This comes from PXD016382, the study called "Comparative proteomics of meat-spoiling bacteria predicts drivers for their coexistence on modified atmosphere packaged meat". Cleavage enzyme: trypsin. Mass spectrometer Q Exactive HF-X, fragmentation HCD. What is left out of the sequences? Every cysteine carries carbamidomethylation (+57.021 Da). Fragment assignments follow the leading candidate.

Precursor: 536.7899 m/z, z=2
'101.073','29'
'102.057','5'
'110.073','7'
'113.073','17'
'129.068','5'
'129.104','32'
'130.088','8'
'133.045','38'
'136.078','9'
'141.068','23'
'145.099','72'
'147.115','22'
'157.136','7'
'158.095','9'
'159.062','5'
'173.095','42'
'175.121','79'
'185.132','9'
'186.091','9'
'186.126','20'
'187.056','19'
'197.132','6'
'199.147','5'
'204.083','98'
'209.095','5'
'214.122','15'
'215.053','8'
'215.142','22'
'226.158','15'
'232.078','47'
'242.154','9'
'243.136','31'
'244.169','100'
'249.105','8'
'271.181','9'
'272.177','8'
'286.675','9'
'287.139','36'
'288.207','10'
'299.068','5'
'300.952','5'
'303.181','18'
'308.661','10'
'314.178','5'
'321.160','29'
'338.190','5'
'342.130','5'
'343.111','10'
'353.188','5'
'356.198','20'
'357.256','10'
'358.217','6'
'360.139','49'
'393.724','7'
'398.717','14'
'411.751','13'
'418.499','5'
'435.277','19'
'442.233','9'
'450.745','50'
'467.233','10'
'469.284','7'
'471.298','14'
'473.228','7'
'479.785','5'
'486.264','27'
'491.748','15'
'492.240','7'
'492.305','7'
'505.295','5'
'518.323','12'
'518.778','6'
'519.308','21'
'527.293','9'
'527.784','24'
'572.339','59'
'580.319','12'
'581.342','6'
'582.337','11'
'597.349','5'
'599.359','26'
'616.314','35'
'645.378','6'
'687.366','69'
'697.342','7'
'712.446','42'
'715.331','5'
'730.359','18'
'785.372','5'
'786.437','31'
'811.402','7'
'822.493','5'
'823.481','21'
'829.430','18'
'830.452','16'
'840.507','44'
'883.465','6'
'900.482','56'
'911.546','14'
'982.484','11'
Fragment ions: 175.121 = y1 +R, 288.207 = y2 +I, 435.277 = y3 +F, 572.339 = y4 +H, 286.675 = y4++, 687.366 = y5 +D, 786.437 = y6 +V, 393.724 = y6++, 900.482 = y7 +N, 450.745 = y7++, 486.264 = y8++ +A, 173.095 = b2 +TA, 287.139 = b3 +N, 785.372 = b7, 158.095 = y1-NH3, 271.181 = y2-NH3, 442.233 = y7-NH3++, 145.099 = a2, 527.784 = precursor-H2O++, 110.073 = imm. H
Sequence: TANVDHFIR
Conf.: confident
Monoisotopic mass: 1071.5461 Da
Explained intensity: 33%
Bonds covered: 8 of 8
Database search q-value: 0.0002
Residues the ladder does not order: none
Further peaks fit a co-eluting peptide: CAQLQNLPK (2+), giving 147.115 = y1, 232.078 = b2, 244.169 = y2, 357.256 = y3, 360.139 = b3, 471.298 = y4, 473.228 = b4, 599.359 = y5, 712.446 = y6, 715.331 = b6, 840.507 = y7, 911.546 = y8